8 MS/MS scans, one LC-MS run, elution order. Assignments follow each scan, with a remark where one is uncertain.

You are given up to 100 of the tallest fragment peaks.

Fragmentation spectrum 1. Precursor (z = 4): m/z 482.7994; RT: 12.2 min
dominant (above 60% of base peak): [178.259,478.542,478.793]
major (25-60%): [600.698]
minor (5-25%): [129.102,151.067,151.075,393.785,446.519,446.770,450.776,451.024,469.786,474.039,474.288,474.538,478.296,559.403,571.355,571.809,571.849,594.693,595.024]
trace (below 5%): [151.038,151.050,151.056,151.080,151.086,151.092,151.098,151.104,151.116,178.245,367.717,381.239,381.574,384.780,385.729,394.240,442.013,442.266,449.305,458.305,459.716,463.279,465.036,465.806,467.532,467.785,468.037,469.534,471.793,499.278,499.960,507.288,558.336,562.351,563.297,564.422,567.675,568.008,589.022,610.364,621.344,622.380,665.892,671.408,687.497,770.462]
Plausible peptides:
1. KVRKSSTPEEVKKRKK [0.99]
Assignments: 129.102 [y1-H2O] | 381.239 [y9³⁺] | 381.574 [y9³⁺+i] | 385.729 [b7-NH3²⁺] | 393.785 [y6²⁺] | 394.240 [b7²⁺] | 449.305 [y7-H2O²⁺] | 450.776 [y15⁴⁺] | 451.024 [y15⁴⁺+i] | 458.305 [y7²⁺] | 478.296 [prec-H2O⁴⁺] | 478.542 [prec-NH3⁴⁺] | 478.793 [prec-NH3⁴⁺+i] | 499.960 [b13³⁺] | 507.288 [b9²⁺] | 559.403 [y4] | 562.351 [y9-H2O²⁺] | 563.297 [b10-NH3²⁺] | 567.675 [y14³⁺] | 571.355 [y9²⁺] | 571.809 [b10²⁺] | 594.693 [b15³⁺] | 595.024 [b15³⁺+i] | 600.698 [y15³⁺] | 621.344 [b11²⁺] | 687.497 [y5]

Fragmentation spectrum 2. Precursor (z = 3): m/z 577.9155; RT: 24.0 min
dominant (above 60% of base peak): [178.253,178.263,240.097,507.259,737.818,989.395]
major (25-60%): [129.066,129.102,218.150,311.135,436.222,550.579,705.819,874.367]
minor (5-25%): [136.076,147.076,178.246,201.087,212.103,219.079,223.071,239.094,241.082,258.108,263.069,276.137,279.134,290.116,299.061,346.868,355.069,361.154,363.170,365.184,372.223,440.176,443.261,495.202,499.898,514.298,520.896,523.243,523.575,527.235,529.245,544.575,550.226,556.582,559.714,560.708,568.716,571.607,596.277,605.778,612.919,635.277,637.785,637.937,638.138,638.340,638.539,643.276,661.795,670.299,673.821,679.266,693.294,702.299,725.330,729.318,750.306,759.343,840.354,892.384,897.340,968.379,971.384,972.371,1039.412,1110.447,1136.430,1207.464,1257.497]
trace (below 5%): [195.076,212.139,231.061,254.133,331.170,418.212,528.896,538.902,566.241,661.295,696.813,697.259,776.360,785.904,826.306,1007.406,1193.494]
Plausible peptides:
1. EQAERYDDMASAM[+15.9949]KA [0.60]
2. EQAERYDDM[+15.9949]ASAMKA [0.35]
Localization is not certain.
Assignments for the leading candidate: 136.076 [immonium Y] | 218.150 [y2] | 240.097 [b2-H2O] | 241.082 [b2-NH3] | 258.108 [b2] | 290.116 [int MAS] | 311.135 [b3-H2O] | 331.170 [y7-CH4SO²⁺] | 361.154 [int MASA] | 363.170 [y7²⁺] | 365.184 [y3] | 372.223 [y4-CH4SO] | 418.212 [y4-H2O] | 436.222 [y4] | 440.176 [b4-H2O] | 495.202 [b8-H2O²⁺] | 550.226 [int RYDD] | 556.582 [prec-CH4SO³⁺] | 596.277 [b5-H2O] | 670.299 [y12-CH4SO²⁺] | 693.294 [y12-H2O²⁺] | 702.299 [y12²⁺] | 705.819 [y13-CH4SO²⁺] | 725.330 [y7] | 737.818 [y13²⁺] | 759.343 [b6-H2O] | 776.360 [y8-CH4SO] | 840.354 [y8] | 874.367 [b7-H2O] | 892.384 [b7] | 989.395 [b8-H2O] | 1007.406 [b8]

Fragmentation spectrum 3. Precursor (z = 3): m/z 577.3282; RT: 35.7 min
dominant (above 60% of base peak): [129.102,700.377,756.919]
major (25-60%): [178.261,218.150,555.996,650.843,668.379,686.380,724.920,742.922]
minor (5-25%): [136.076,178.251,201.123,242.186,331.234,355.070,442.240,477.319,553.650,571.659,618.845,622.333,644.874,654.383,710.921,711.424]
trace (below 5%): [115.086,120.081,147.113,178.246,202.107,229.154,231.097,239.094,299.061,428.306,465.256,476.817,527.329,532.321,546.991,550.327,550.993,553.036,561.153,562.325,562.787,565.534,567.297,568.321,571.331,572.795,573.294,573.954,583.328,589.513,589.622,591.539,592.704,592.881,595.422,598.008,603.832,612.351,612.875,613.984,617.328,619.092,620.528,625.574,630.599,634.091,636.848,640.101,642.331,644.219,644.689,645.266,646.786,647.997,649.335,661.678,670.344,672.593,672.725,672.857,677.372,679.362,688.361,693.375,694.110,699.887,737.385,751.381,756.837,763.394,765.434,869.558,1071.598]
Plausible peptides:
1. AVRDM[+15.9949]RQTVAVGVIKA [0.90]
Assignments: 201.123 [y2-NH3] | 218.150 [y2] | 331.234 [y3] | 442.240 [b4] | 553.650 [y15³⁺] | 555.996 [prec-CH4SO³⁺] | 571.331 [prec-H2O³⁺] | 571.659 [prec-NH3³⁺] | 572.795 [b10²⁺] | 573.294 [b10²⁺+i] | 612.875 [y12-CH4SO²⁺] | 622.333 [b11²⁺] | 642.331 [b12-NH3²⁺] | 644.874 [y12²⁺] | 650.843 [b12²⁺] | 693.375 [y13-H2O²⁺] | 700.377 [b13²⁺] | 756.919 [b14²⁺]

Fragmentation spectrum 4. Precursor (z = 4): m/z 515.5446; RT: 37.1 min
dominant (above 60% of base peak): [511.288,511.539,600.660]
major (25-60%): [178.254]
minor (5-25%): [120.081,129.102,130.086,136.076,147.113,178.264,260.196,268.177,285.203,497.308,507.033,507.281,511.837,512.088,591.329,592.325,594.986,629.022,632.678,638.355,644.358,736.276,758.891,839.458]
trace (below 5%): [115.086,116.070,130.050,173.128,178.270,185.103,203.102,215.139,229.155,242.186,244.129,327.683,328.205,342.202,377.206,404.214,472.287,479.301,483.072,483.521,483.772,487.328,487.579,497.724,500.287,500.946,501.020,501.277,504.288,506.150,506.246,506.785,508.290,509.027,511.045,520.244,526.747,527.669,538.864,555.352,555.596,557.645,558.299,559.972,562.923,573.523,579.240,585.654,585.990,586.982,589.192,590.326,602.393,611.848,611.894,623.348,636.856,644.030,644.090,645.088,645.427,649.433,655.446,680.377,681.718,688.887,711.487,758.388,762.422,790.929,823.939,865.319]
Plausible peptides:
1. KRPPGFSPFRSSRIGEIK [0.99]
Assignments: 120.081 [immonium F] | 129.102 [y1-H2O] | 130.086 [y1-NH3] | 147.113 [y1] | 242.186 [y2-H2O] | 260.196 [y2] | 268.177 [b2-NH3] | 285.203 [b2] | 342.202 [b6²⁺] | 377.206 [b7-NH3²⁺] | 483.521 [y17⁴⁺] | 483.772 [y17⁴⁺+i] | 500.946 [b13³⁺] | 511.045 [prec-H2O⁴⁺] | 511.288 [prec-NH3⁴⁺] | 511.539 [prec-NH3⁴⁺+i] | 557.645 [b15³⁺] | 559.972 [y15³⁺] | 592.325 [y16³⁺] | 600.660 [b16³⁺] | 636.856 [y11-NH3²⁺] | 638.355 [b17³⁺] | 644.358 [y17³⁺] | 680.377 [y12-NH3²⁺] | 688.887 [y12²⁺] | 762.422 [y13²⁺] | 790.929 [y14²⁺] | 839.458 [y15²⁺]

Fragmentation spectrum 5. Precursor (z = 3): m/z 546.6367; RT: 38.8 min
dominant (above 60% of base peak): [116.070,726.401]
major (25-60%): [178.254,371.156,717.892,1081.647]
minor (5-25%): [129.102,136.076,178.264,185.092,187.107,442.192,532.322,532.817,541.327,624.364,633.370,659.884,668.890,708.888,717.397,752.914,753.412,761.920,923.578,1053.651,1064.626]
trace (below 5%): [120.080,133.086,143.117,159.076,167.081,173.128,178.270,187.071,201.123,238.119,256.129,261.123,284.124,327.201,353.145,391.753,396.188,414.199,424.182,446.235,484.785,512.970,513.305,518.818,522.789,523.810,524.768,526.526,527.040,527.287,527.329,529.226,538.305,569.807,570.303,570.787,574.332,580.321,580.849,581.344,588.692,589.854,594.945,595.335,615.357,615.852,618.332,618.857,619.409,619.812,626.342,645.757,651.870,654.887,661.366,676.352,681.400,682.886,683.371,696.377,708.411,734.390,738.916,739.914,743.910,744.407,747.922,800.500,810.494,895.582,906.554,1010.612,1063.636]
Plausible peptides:
1. QGGAKRVIISAPSADAP [0.99]
Assignments: 116.070 [y1] | 159.076 [int SA] | 167.081 [int PS-H2O] | 173.128 [int IS-CO] | 185.092 [int PS] | 187.071 [int AD] | 187.107 [y2] | 201.123 [int IS] | 238.119 [int SAP-H2O] | 256.129 [int SAP] | 284.124 [y3-H2O] | 371.156 [int PSAD] | 442.192 [y5-H2O] | 532.322 [b11-H2O²⁺] | 532.817 [b11-NH3²⁺] | 541.327 [b11²⁺] | 580.849 [b12-H2O²⁺] | 581.344 [b12-NH3²⁺] | 589.854 [b12²⁺] | 624.364 [b13-H2O²⁺] | 633.370 [b13²⁺] | 659.884 [b14-H2O²⁺] | 668.890 [b14²⁺] | 717.397 [b15-H2O²⁺] | 717.892 [b15-NH3²⁺] | 726.401 [b15²⁺] | 752.914 [b16-H2O²⁺] | 753.412 [b16-NH3²⁺] | 761.920 [b16²⁺] | 810.494 [b8] | 895.582 [a9] | 906.554 [b9-NH3] | 923.578 [b9] | 1010.612 [b10] | 1053.651 [a11] | 1063.636 [b11-H2O] | 1064.626 [b11-NH3] | 1081.647 [b11]

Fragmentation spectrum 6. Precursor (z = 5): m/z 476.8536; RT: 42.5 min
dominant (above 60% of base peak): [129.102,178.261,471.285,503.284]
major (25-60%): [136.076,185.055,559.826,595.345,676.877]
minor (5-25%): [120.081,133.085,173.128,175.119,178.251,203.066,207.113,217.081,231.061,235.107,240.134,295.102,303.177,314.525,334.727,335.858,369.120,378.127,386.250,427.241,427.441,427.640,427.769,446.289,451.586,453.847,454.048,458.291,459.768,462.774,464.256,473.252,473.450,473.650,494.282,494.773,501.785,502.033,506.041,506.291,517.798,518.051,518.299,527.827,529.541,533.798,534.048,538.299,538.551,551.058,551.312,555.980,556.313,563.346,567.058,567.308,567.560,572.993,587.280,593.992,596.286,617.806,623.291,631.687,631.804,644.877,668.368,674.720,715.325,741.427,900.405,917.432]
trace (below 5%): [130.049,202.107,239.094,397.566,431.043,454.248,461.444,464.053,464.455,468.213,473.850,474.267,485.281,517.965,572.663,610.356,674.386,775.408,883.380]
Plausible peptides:
1. DDEKLNNAKYAISM[+15.9949]ARKIGAR [0.99]
Assignments: 136.076 [immonium Y] | 175.119 [y1] | 203.066 [a2] | 207.113 [int YA-CO] | 231.061 [b2] | 235.107 [int YA] | 303.177 [y3] | 335.858 [y9³⁺] | 386.250 [y7²⁺] | 427.769 [y8-CH4SO²⁺] | 451.586 [y12³⁺] | 453.847 [y20⁵⁺] | 454.048 [y20⁵⁺+i] | 454.248 [y20⁵⁺+2i] | 459.768 [y8²⁺] | 464.053 [prec-CH4SO⁵⁺] | 464.256 [prec-CH4SO⁵⁺+i] | 464.455 [prec-CH4SO⁵⁺+2i] | 471.285 [y9-CH4SO²⁺] | 473.252 [prec-H2O⁵⁺] | 473.450 [prec-NH3⁵⁺] | 473.650 [prec-NH3⁵⁺+i] | 473.850 [prec-NH3⁵⁺+2i] | 494.282 [y13³⁺] | 494.773 [y9-NH3²⁺] | 503.284 [y9²⁺] | 517.965 [y14³⁺] | 518.299 [y14³⁺+i] | 527.827 [y10-CH4SO²⁺] | 551.312 [y10-NH3²⁺] | 555.980 [y15³⁺] | 556.313 [y15³⁺+i] | 559.826 [y10²⁺] | 563.346 [y11-CH4SO²⁺] | 587.280 [b10-H2O²⁺] | 593.992 [y16³⁺] | 595.345 [y11²⁺] | 596.286 [b10²⁺] | 623.291 [b11-NH3²⁺] | 631.687 [y17³⁺] | 631.804 [b11²⁺] | 644.877 [y12-CH4SO²⁺] | 668.368 [y12-NH3²⁺] | 674.386 [y18³⁺] | 674.720 [y18³⁺+i] | 676.877 [y12²⁺] | 715.325 [b6] | 883.380 [b8-NH3] | 900.405 [b8]

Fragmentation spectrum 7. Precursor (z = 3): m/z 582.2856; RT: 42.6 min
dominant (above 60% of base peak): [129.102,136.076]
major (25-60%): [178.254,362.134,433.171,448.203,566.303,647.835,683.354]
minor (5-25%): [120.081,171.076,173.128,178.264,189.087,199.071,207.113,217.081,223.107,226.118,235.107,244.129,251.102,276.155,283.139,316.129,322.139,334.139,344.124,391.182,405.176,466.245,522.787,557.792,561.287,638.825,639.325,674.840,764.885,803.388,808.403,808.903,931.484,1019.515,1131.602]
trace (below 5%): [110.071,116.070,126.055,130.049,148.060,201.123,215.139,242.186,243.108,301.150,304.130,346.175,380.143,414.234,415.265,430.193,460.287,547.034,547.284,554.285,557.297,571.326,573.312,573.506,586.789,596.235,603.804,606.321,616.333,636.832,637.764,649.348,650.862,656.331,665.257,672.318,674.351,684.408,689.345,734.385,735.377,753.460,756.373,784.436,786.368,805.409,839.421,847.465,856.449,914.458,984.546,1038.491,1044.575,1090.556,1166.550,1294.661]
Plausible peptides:
1. ESYAYSLKNQIGDKE [0.99]
Assignments: 130.049 [y1-H2O] | 136.076 [immonium Y] | 148.060 [y1] | 173.128 [int SL-CO] | 189.087 [a2] | 199.071 [b2-H2O] | 201.123 [int SL] | 207.113 [int YA-CO] | 217.081 [b2] | 223.107 [int SY-CO] | 235.107 [int YA] | 242.186 [int LK] | 243.108 [int NQ] | 244.129 [int DK] | 251.102 [int SY] | 276.155 [y2] | 301.150 [int GDK] | 304.130 [int SYA-H2O] | 322.139 [int SYA] | 362.134 [b3-H2O] | 380.143 [b3] | 391.182 [y3] | 414.234 [int IGDK] | 430.193 [y4-H2O] | 433.171 [b4-H2O] | 448.203 [y4] | 466.245 [y8²⁺] | 522.787 [y9²⁺] | 557.297 [y10-H2O²⁺] | 557.792 [y10-NH3²⁺] | 561.287 [y5] | 566.303 [y10²⁺] | 596.235 [b5-H2O] | 638.825 [y11-H2O²⁺] | 639.325 [y11-NH3²⁺] | 647.835 [y11²⁺] | 672.318 [y6-NH3] | 674.351 [y12-H2O²⁺] | 674.840 [y12-NH3²⁺] | 683.354 [y12²⁺] | 689.345 [y6] | 756.373 [y13-NH3²⁺] | 764.885 [y13²⁺] | 786.368 [y7-NH3] | 803.388 [y7] | 808.403 [y14²⁺] | 808.903 [y14²⁺+i] | 914.458 [y8-NH3] | 931.484 [y8] | 1038.491 [b9-H2O] | 1044.575 [y9] | 1131.602 [y10] | 1166.550 [b10-H2O] | 1294.661 [y11]

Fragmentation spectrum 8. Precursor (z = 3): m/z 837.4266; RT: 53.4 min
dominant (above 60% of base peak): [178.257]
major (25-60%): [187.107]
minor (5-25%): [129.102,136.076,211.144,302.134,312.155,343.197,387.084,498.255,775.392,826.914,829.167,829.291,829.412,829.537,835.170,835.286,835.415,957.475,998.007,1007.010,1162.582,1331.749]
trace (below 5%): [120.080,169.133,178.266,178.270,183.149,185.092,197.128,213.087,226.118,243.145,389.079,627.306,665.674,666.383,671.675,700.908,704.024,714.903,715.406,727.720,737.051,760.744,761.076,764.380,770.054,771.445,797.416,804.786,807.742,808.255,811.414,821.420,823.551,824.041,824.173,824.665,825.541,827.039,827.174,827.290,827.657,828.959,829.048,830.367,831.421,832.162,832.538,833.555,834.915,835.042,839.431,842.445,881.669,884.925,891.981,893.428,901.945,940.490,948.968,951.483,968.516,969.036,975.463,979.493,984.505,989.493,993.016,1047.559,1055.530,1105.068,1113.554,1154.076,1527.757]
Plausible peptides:
1. DDGTGQKQIWRIEGSNKVPVDPA [0.90]
Assignments: 187.107 [y2] | 302.134 [y3] | 312.155 [int PVD] | 498.255 [y5] | 760.744 [y21³⁺] | 761.076 [y21³⁺+i] | 764.380 [b13²⁺] | 830.367 [b8] | 831.421 [prec-H2O³⁺] | 893.428 [b16²⁺] | 948.968 [b17-NH3²⁺] | 957.475 [b17²⁺] | 969.036 [y17²⁺] | 998.007 [b18-H2O²⁺] | 1007.010 [b18²⁺] | 1055.530 [b19²⁺] | 1105.068 [b20²⁺] | 1154.076 [b21-NH3²⁺] | 1162.582 [b21²⁺] | 1527.757 [b13]

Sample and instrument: The origin of the sample is Homo sapiens. The peptides went into the measurement without being digested by a protease. Fragmentation was carried out by HCD, with Orbitrap Fusion Lumos as the instrument.